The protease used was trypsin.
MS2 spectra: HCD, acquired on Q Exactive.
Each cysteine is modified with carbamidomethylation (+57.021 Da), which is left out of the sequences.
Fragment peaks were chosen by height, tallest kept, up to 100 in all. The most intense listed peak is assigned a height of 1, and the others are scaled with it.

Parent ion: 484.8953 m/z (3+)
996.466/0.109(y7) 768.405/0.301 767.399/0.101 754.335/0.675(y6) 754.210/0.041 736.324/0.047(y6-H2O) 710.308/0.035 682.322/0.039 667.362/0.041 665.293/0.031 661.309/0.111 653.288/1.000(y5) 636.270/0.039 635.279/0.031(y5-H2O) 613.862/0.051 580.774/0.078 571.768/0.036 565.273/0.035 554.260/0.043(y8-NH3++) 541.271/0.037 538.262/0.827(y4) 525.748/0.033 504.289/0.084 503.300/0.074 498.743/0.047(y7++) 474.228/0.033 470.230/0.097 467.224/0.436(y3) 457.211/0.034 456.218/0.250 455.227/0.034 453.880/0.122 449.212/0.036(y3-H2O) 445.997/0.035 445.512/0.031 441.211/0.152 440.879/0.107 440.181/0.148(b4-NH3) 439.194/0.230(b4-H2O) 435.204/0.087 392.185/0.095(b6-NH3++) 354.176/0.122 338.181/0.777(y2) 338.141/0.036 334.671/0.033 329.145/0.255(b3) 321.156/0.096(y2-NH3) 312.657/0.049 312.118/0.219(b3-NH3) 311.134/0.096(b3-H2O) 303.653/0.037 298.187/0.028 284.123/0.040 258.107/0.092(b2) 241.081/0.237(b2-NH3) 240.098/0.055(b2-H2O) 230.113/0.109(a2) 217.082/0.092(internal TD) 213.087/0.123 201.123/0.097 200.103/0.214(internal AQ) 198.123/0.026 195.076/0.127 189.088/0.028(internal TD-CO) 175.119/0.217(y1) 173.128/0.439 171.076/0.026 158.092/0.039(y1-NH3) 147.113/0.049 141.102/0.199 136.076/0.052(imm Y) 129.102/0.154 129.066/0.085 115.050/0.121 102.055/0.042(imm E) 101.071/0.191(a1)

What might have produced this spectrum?
QEAQK(gg)TDAEYR
Certainty: 0.99

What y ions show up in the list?
y1, y2, y3, y4, y5, y6 and y7.

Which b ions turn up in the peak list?
b2 and b3.

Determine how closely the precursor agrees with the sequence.
Theoretical m/z = 484.8953, thus error = 0.0 ppm.

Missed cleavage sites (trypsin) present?
None.